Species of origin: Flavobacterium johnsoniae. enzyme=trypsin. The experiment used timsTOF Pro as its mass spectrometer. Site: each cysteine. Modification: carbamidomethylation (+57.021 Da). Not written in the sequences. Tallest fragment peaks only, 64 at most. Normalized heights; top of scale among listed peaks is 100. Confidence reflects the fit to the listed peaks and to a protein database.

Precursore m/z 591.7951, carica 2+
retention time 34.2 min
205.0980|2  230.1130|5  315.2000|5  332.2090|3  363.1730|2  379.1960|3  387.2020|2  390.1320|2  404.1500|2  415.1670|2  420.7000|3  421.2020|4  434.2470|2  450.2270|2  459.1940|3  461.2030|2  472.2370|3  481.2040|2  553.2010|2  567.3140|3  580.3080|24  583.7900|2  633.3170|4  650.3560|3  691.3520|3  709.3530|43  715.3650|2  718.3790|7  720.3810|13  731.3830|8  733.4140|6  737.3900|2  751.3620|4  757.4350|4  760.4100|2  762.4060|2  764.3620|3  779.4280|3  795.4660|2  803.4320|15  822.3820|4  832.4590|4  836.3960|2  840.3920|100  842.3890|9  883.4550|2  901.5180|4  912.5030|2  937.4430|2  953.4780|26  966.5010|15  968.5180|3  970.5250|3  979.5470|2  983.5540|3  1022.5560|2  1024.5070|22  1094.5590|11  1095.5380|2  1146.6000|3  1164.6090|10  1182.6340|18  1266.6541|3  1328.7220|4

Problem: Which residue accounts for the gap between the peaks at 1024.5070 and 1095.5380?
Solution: Delta = 71.0310; match: alanine (A) (residue mass 71.0371).

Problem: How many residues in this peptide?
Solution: 10 amino acid residues.

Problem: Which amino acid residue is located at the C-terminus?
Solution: Residue: arginine (R).

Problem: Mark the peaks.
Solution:
y4	580.3080
y5	709.3530
y6	840.3920
y6²⁺	420.7000
y7	953.4780
y8	1024.5070
y9	1095.5380
b3	230.1130
y6-H2O	822.3820
internal-MEE	390.1320

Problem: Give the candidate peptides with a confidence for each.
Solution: SAAIMEEYIR, secure

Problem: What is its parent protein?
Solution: Chorismate synthase (aroC, A5FB38), residues 186 to 195.

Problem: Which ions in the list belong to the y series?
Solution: y4, y5, y6, y7, y8 and y9.

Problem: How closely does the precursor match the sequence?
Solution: Calculated m/z: 591.7948; error: +0.5 ppm.

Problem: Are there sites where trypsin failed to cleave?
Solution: Missed sites: 0.